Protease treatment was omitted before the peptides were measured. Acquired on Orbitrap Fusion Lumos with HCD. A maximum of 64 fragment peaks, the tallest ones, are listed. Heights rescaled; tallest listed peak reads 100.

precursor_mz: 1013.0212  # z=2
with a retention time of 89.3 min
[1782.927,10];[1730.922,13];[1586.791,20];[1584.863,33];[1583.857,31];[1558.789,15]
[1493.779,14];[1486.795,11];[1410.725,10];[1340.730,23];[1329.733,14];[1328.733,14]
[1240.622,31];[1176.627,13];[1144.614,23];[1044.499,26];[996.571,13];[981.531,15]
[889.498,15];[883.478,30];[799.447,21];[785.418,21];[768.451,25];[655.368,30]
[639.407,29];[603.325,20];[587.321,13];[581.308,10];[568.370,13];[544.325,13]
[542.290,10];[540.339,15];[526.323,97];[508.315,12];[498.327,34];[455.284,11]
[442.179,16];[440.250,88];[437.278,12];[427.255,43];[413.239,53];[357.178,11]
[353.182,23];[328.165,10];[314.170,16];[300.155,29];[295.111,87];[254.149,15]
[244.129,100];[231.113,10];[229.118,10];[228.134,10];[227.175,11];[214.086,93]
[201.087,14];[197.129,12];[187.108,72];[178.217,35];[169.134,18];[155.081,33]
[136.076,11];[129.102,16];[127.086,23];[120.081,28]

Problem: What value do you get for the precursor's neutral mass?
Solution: The calculation (m/z − 1.00728) × 2 returns 2024.028 Da.

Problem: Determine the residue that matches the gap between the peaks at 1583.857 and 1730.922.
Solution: The spacing comes out at 147.065. That corresponds to phenylalanine (F), residue mass 147.068.

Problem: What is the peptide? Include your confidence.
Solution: FM[Oxidation]FPGTPLHPVPTFPVGPA (confident)

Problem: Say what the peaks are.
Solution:
- y2+, 187.11
- y3+, 244.13
- y5+, 440.25
- y6+, 587.32
- y8+, 785.42
- y10+, 981.53
- y13+, 1328.73
- y15+, 1486.80
- y16+, 1583.86
- y17+, 1730.92
- b2+, 295.11
- b3+, 442.18
- b9+, 1044.50
- b11+, 1240.62
- b2-CH4SO+, 231.11
- b11-CH4SO+, 1176.63
- int. PVG, 254.15
- int. PGTP, 353.18
- int. PLHPV, 544.33
- int. PGTPLH, 603.33
- imm(F), 120.08
- y13+ iso1, 1329.73
- y16+ iso1, 1584.86

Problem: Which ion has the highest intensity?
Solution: At m/z 244.129 the ion is y3+, which denotes the last 3 residues (GPA), charge 1+.

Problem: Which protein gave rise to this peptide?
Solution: Muscleblind-like protein 2 (MBNL2, Q5VZF2), residues 103 to 121.